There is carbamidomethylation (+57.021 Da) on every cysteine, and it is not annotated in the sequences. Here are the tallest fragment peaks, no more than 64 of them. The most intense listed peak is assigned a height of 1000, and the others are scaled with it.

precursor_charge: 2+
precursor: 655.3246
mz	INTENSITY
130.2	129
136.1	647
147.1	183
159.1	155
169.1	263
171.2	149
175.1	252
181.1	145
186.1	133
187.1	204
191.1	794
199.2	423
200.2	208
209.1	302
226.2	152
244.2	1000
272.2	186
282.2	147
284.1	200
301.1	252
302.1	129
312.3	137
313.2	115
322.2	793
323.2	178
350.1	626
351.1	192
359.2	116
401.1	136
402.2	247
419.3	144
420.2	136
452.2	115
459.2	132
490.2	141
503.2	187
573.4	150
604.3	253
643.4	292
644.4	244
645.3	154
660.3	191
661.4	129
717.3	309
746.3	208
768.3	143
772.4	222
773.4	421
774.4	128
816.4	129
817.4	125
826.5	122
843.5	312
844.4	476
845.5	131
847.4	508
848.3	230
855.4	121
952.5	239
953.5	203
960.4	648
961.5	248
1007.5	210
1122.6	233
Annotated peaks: y2 244.2, a2 322.2, y9 960.4, b2 350.1, y8 847.4, y9 M+1 961.5, y8 M+1 848.3, y7 746.3, b2 M+1 351.1, y1 147.1, imm(W) 159.1, y2-H2O 226.2, y3 359.2
First choice: YWLTTSQADPK
Estimated confidence: 99%
Modified residues: none; Theoretical neutral mass: 1308.6350 Da; Precursor mass error: -0.3 ppm; Intensity explained: 31%; Cleavages seen: 6 of 10; Observed mass: 1308.635 Da

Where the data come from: Sample source (organism): Trichodesmium erythraeum IMS101. Conditions of this sample: strain: IMS101. Digested with trypsin. Tandem mass spectra were obtained on Orbitrap Fusion. Fragment tolerance: 0.5 m/z.